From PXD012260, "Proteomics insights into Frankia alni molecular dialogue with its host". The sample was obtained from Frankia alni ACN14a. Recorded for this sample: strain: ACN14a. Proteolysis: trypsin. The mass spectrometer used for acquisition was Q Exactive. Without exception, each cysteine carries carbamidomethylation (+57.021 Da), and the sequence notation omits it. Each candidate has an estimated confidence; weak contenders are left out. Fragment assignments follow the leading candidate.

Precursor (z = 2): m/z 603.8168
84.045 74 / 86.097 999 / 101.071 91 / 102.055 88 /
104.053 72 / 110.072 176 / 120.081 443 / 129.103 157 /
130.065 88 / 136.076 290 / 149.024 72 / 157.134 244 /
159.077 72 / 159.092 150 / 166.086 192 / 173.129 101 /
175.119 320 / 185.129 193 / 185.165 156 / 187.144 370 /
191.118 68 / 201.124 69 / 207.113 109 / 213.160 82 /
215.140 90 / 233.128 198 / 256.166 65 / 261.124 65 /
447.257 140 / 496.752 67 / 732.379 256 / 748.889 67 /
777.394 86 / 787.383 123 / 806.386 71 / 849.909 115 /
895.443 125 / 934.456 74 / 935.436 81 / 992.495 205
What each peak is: 175.12: y1 +R; 732.38: y7; 895.44: y8 +Y; 992.50: y9 +P; 496.75: y9 2+; 215.14: b2 +TL; 787.38: b7-H2O; 187.14: a2; 233.13: internal-PY-CO; 261.12: internal-PY; 86.10: immonium L/I; 136.08: immonium Y; 159.09: immonium W
Candidate: TLPYSGWGLGR
Conf.: 0.90
Mods: none; Monoisotopic mass: 1205.6193 Da; Mass error: -0.2 ppm; Cleavages seen: 4 of 10; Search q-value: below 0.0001; Measured neutral mass: 1205.619 Da; Order taken from the database: T1-L2, S5-G10